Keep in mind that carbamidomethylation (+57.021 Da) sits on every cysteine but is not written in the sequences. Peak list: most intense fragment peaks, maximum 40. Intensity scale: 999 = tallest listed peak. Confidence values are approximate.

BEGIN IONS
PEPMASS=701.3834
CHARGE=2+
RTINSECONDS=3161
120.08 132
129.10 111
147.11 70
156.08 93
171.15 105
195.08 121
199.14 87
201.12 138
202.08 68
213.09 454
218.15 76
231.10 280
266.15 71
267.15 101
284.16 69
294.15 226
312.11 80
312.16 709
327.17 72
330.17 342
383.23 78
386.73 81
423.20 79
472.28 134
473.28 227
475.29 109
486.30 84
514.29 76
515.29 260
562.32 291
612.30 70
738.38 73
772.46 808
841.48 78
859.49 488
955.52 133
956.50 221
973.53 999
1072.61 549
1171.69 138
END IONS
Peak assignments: 147.11 y1 +K, 218.15 y2 +A, 475.29 y5 +GTV, 562.32 y6 +S, 772.46 y8 +PI, 386.73 y8^2+, 859.49 y9 +S, 973.53 y10 +N, 1072.61 y11 +V, 231.10 b2 +ET, 330.17 b3 +V, 129.10 y1-18, 201.12 y2-17, 841.48 y9-18, 955.52 y10-18, 956.50 y10-17, 213.09 b2-18, 312.16 b3-18, 612.30 b6-18, 171.15 VV-28 internal, 199.14 VV internal, 202.08 NS internal
Sequences that fit:
* ETVVNSPISGTVAK (confidence 99%)
Chemical formula: C60H104N16O22 | Calculated mass: 1400.7511 Da | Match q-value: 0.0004 | Protein's organism: Danio rerio | Observed mass: 1400.752 Da | Stretches of unproven order: E1-T2, P7-I8, G10-V12

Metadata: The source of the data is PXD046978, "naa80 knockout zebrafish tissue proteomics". Source organism: Danio rerio. Peptides were produced with trypsin as the protease. Mass spectrometer Orbitrap Exploris 480, fragmentation HCD.